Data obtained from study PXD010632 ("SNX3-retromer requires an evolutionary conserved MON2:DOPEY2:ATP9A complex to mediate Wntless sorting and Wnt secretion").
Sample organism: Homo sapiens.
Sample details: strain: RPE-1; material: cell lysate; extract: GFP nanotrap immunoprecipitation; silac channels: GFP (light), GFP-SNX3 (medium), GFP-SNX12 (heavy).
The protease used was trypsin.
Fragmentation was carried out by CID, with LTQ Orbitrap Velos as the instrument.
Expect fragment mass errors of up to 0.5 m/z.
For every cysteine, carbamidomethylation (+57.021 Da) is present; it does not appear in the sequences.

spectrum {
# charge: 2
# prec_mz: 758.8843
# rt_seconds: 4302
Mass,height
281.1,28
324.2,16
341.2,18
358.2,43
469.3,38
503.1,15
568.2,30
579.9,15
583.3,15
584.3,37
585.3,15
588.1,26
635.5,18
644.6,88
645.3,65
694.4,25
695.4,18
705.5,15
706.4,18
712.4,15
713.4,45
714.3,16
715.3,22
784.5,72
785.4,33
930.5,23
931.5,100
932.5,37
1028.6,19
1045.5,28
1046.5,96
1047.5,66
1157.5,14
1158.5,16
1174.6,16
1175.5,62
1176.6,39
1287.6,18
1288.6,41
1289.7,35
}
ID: EVLEDFAEDGEK[+4.0251]K[+4.0251], 99%
Modified residues: a SILAC label on K12 and a SILAC label on K13
Formula: C65H93[2H]8N15O26
Error: -0.3 ppm
Share of listed intensity explained: 69%
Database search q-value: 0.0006
Protein: Dynamin-like GTPase OPA1, mitochondrial (OPA1, O60313)
Position in protein: 912-924
Species: Homo sapiens
Measured neutral mass: 1515.754 Da
Annotated peaks:
- y8, 931.5
- y9, 1046.5
- y7, 784.5
- y9+i, 1047.5
- y11(2+), 645.3
- y10, 1175.5
- y6, 713.4
- y11, 1288.6
- y10+i, 1176.6
- y4, 469.3
- y5, 584.3
- y8+i, 932.5
- y11+i, 1289.7
- y7+i, 785.4
- b5-18, 568.2
- y12(2+), 694.4
- b6-18, 715.3
- y9-18, 1028.6
- y6+i, 714.3
- y10-17, 1158.5
- b3-18, 324.2
- y5+i, 585.3
- y10-18, 1157.5